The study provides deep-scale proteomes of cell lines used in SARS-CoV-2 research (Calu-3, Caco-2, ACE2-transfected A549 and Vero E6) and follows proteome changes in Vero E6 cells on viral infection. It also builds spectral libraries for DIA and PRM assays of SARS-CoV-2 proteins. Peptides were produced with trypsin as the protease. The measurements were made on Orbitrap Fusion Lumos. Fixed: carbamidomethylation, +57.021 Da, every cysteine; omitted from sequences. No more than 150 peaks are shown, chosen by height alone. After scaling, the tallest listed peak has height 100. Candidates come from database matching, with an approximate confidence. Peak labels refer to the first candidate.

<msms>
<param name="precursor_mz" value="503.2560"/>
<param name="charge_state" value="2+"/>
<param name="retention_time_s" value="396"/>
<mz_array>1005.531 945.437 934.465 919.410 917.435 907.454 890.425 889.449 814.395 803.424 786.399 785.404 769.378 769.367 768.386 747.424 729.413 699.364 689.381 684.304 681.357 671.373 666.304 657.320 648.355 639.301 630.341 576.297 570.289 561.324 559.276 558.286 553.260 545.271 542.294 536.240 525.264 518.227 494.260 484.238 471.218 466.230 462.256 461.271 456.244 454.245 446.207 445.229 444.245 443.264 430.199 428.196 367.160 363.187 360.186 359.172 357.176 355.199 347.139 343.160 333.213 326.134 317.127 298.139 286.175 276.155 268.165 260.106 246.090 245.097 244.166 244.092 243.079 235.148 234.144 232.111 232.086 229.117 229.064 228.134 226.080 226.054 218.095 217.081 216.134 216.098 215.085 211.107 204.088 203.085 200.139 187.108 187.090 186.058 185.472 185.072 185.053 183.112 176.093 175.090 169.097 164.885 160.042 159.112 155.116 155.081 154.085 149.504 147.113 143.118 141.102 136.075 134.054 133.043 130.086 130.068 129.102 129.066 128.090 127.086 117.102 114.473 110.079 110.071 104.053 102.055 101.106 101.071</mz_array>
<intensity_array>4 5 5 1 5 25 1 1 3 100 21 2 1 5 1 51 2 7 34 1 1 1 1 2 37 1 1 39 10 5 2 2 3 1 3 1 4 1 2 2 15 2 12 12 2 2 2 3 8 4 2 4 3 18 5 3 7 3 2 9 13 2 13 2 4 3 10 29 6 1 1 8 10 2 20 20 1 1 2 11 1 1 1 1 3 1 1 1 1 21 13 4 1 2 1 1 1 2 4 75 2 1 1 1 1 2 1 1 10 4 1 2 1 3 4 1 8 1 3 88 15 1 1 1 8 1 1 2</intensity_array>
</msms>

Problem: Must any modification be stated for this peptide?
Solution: Nope.

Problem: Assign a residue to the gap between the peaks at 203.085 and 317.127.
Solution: Observed 114.042, residue mass 114.043, matched to asparagine (N).

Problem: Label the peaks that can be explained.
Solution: y1 +K (147.113) | y2 +S (234.144) | y3 +V (333.213) | y4 +Q (461.271) | y5 +D (576.297) | y6 +L (689.381) | y7 +N (803.424) | y8 +M (934.465) | b2 +AM (203.085) | b3 +N (317.127) | y1-H2O (129.102) | y1-NH3 (130.086) | y2-H2O (216.134) | y4-H2O (443.264) | y4-NH3 (444.245) | y5-H2O (558.286) | y5-NH3 (559.276) | y6-H2O (671.373) | y7-NH3 (786.399) | y8-NH3 (917.435) | b2-H2O (185.072) | a2 (175.090) | int. VS-CO (159.112) | int. VS-H2O (169.097) | int. VS (187.108) | int. NL-CO (200.139) | int. DQ-CO (216.098) | int. MN-CO (218.095) | int. NL (228.134) | int. LD (229.117) | int. DQ (244.092) | int. MN (246.090) | int. NLD (343.160) | int. LDQ (357.176) | int. MNL (359.172) | int. LDQV (456.244) | int. NLDQ (471.218) | immonium Q (101.071) | immonium K (101.106) | immonium M (104.053) | a2 iso1 (176.093) | b2 iso1 (204.088) | y2 iso1 (235.148) | int. DQ iso1 (245.097)

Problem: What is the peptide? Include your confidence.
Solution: AMNLDQVSK
Reliability: 0.99

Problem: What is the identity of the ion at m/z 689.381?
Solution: You are looking at y6 at m/z 689.381, which corresponds to the last 6 residues (LDQVSK), charge 1+.